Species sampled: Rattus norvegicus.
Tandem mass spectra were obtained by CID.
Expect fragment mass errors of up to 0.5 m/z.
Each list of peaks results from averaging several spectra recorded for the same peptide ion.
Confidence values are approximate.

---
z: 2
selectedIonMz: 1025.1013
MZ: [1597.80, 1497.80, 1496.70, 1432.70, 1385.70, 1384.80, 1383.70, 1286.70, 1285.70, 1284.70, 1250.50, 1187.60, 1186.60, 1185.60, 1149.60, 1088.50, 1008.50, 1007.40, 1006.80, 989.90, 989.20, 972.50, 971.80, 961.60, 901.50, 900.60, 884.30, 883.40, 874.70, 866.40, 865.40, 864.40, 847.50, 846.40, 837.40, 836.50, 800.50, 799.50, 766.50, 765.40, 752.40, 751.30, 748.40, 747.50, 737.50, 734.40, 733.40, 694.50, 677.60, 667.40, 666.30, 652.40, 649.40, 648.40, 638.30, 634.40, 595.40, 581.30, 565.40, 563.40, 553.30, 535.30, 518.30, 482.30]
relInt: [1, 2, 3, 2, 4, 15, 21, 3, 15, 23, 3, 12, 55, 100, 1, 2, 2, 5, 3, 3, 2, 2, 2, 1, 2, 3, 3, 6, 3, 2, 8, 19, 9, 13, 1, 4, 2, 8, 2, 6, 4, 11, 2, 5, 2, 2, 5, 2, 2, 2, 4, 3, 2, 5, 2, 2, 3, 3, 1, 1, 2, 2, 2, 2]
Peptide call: LGLPATIVVPSTTPALTIER
Confidence: 0.99
Chemical formula: C93H161N23O28 | Calculated mass: 2048.1881 Da | Matched intensity: 74% | Bonds covered: 6 of 19 | Source protein: L-serine dehydratase/L-threonine deaminase (Sds, P09367) | Location: 115-134 | Protein's organism: Rattus norvegicus
Assigned peaks:
m/z 535.30: b6-H2O
m/z 553.30: b6
m/z 648.40: b7-H2O
m/z 649.40: b7-H2O iso1
m/z 666.30: b7
m/z 667.40: b7 iso1
m/z 747.50: b8-H2O
m/z 748.40: b8-H2O iso1
m/z 765.40: b8
m/z 766.50: b8 iso1
m/z 836.50: a9
m/z 846.40: b9-H2O
m/z 847.50: b9-H2O iso1
m/z 864.40: b9
m/z 865.40: b9 iso1
m/z 900.60: y8
m/z 901.50: y8 iso1
m/z 1088.50: y10
m/z 1149.60: b12
m/z 1185.60: y11
m/z 1186.60: y11 iso1
m/z 1284.70: y12
m/z 1285.70: y12 iso1
m/z 1383.70: y13
m/z 1384.80: y13 iso1
m/z 1496.70: y14
m/z 1497.80: y14 iso1